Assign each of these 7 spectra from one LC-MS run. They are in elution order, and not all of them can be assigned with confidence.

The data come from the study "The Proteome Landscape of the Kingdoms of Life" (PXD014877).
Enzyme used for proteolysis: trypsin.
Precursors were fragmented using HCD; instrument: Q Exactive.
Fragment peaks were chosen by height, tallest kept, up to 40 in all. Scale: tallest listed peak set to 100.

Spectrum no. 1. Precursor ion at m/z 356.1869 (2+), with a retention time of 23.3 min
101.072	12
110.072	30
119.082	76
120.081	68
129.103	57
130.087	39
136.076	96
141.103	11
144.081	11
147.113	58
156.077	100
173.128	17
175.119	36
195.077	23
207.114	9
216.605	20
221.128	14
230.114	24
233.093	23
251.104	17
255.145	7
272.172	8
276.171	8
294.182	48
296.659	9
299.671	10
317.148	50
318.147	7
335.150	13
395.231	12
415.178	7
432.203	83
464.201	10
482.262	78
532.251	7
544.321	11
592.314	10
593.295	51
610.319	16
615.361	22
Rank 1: not identified

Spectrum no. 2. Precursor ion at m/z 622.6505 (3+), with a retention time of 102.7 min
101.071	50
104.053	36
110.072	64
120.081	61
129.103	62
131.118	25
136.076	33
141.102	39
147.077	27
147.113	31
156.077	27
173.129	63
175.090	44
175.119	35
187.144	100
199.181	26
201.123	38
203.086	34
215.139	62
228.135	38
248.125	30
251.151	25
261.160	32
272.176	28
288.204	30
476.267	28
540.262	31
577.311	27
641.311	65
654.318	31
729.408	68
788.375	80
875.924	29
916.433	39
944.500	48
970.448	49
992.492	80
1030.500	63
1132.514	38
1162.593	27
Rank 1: unknown

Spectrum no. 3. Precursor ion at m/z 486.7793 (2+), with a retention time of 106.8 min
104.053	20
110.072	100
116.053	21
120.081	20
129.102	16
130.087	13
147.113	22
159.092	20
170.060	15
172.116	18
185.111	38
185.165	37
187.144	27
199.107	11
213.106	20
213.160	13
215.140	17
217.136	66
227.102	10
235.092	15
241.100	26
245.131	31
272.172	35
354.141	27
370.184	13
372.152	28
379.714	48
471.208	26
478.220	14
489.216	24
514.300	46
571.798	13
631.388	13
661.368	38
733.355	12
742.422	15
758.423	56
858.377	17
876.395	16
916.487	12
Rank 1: LTPFLEPR
P(correct): 70%
Not ruled out: none found
Fragment ions:
104.053	20	?
110.072	100	?
116.053	21	?
120.081	20	Imm-F
129.102	16	?
130.087	13	?
147.113	22	?
159.092	20	?
170.060	15	?
172.116	18	?
185.111	38	?
185.165	37	?
187.144	27	a2
199.107	11	?
213.106	20	?
213.160	13	?
215.140	17	b2
217.136	66	?
227.102	10	?
235.092	15	?
241.100	26	?
245.131	31	?
272.172	35	y2
354.141	27	?
370.184	13	?
372.152	28	?
379.714	48	y6^2+
471.208	26	?
478.220	14	?
489.216	24	?
514.300	46	y4
571.798	13	?
631.388	13	?
661.368	38	y5
733.355	12	?
742.422	15	?
758.423	56	y6
858.377	17	?
876.395	16	?
916.487	12	?

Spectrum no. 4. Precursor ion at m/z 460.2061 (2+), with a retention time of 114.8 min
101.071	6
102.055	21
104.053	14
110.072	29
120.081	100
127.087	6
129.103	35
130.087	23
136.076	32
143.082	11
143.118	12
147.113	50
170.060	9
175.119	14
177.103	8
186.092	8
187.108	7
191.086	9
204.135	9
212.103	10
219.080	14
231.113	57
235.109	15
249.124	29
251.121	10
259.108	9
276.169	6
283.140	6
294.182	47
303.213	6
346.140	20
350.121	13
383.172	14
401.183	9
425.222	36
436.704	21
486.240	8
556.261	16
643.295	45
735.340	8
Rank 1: EFSMMFK
P(correct): 95%
Not ruled out: none found
Fragment ions:
101.071	6	?
102.055	21	a1
104.053	14	Imm-M
110.072	29	?
120.081	100	Imm-F
127.087	6	?
129.103	35	y1-H2O
130.087	23	y1-NH3
136.076	32	?
143.082	11	?
143.118	12	?
147.113	50	y1
170.060	9	?
175.119	14	?
177.103	8	?
186.092	8	?
187.108	7	?
191.086	9	internal SM-CO
204.135	9	?
212.103	10	?
219.080	14	internal SM
231.113	57	?
235.109	15	internal FS
249.124	29	a2
251.121	10	?
259.108	9	b2-H2O
276.169	6	y2-H2O
283.140	6	?
294.182	47	y2
303.213	6	?
346.140	20	b3-H2O
350.121	13	internal SMM
383.172	14	?
401.183	9	?
425.222	36	y3
436.704	21	?
486.240	8	?
556.261	16	y4
643.295	45	y5
735.340	8	?

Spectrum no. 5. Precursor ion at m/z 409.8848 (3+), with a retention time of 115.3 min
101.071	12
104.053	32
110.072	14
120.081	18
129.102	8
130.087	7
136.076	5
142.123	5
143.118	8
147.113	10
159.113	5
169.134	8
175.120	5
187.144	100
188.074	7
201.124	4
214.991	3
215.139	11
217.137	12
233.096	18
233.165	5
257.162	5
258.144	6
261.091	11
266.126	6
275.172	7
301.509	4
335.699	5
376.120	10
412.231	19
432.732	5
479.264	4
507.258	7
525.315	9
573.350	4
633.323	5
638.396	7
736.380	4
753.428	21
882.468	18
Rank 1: TIMEDLLHQK
P(correct): 99%
Not ruled out: none found
Species: Gallus gallus
Fragment ions:
101.071	12	Imm-Q
104.053	32	Imm-M
110.072	14	Imm-H
120.081	18	?
129.102	8	y1-H2O
130.087	7	y1-NH3
136.076	5	?
142.123	5	?
143.118	8	?
147.113	10	y1
159.113	5	?
169.134	8	?
175.120	5	?
187.144	100	a2
188.074	7	?
201.124	4	?
214.991	3	?
215.139	11	b2
217.137	12	?
233.096	18	internal ME-CO
233.165	5	?
257.162	5	y2-H2O
258.144	6	y2-NH3
261.091	11	internal ME
266.126	6	internal HQ
275.172	7	y2
301.509	4	?
335.699	5	?
376.120	10	internal MED
412.231	19	y3
432.732	5	y7-H2O^2+
479.264	4	internal DLLH
507.258	7	y8^2+
525.315	9	y4
573.350	4	?
633.323	5	?
638.396	7	y5
736.380	4	?
753.428	21	y6
882.468	18	y7

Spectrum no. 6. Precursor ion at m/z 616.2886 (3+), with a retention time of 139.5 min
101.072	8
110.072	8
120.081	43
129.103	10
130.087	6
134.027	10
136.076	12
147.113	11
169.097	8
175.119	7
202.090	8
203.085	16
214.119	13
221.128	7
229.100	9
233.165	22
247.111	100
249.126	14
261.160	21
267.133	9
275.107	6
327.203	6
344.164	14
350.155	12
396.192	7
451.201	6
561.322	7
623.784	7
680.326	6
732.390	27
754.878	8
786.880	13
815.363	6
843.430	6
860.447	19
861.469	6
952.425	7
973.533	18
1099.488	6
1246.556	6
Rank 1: no peptide assigned

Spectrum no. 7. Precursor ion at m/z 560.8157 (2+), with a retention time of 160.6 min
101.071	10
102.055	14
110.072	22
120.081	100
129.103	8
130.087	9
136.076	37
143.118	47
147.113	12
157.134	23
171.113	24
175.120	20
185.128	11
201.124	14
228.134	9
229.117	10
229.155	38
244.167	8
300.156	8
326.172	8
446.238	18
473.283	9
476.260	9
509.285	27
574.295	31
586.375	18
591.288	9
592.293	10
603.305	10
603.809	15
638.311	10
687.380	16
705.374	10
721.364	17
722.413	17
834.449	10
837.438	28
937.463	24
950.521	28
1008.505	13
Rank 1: AVIDSLDFLK
P(correct): 85%
Not ruled out: none found
Species: Gallus gallus
Fragment ions:
101.071	10	?
102.055	14	?
110.072	22	?
120.081	100	Imm-F
129.103	8	y1-H2O
130.087	9	y1-NH3
136.076	37	?
143.118	47	a2
147.113	12	y1
157.134	23	?
171.113	24	b2
175.120	20	?
185.128	11	?
201.124	14	?
228.134	9	?
229.117	10	?
229.155	38	?
244.167	8	?
300.156	8	?
326.172	8	?
446.238	18	?
473.283	9	?
476.260	9	?
509.285	27	?
574.295	31	?
586.375	18	?
591.288	9	?
592.293	10	?
603.305	10	?
603.809	15	?
638.311	10	?
687.380	16	?
705.374	10	?
721.364	17	?
722.413	17	y6
834.449	10	?
837.438	28	y7
937.463	24	?
950.521	28	y8
1008.505	13	?